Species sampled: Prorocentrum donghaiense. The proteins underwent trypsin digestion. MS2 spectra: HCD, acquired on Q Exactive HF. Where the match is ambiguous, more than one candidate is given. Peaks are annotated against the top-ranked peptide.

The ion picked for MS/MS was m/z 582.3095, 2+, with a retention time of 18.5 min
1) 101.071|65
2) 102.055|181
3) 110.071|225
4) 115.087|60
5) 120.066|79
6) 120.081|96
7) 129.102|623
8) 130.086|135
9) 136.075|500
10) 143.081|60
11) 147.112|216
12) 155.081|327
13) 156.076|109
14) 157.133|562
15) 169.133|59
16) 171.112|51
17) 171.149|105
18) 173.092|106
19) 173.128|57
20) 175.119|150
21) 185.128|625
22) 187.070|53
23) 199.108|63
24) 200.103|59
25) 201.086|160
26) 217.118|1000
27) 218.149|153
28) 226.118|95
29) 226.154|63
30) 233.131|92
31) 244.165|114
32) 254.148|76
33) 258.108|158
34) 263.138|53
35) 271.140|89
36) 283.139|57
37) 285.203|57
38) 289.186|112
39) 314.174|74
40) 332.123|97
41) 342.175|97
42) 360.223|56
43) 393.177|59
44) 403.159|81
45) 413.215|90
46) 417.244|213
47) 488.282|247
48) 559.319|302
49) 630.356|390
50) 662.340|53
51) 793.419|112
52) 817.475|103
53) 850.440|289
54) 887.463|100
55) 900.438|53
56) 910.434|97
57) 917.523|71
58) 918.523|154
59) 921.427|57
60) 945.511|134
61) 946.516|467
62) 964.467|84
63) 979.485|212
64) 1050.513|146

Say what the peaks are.
147.112 (y1 +K), 218.149 (y2 +A), 289.186 (y3 +A), 360.223 (y4 +A), 417.244 (y5 +G), 488.282 (y6 +A), 559.319 (y7 +A), 630.356 (y8 +A), 793.419 (y9 +Y), 850.440 (y10 +G), 979.485 (y11 +E), 1050.513 (y12 +A), 185.128 (b2 +IA), 314.174 (b3 +E), 129.102 (y1-18), 130.086 (y1-17), 157.133 (a2), 115.087 (internal AA-28), 143.081 (internal AA), 173.092 (internal AE-28), 187.070 (internal EG), 200.103 (internal AAG), 201.086 (internal AE), 258.108 (internal AEG), 271.140 (internal AAAG), 102.055 (imm(E)), 136.075 (imm(Y))

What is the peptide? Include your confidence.
IAEGYAAAGAAAK (90%)

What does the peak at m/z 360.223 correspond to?
m/z 360.223 is y4: the last 4 residues (AAAK), charge 1+.

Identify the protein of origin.
Nascent polypeptide-associated complex subunit beta (PCOR1329_LOCUS74879, A0ABN9XA52, Prorocentrum cordatum), residues 135 to 147.

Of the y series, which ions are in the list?
y1, y2, y3, y4, y5, y6, y7, y8, y9, y10, y11 and y12.

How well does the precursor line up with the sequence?
Error in ppm: +5.3 (calculated m/z 582.3064).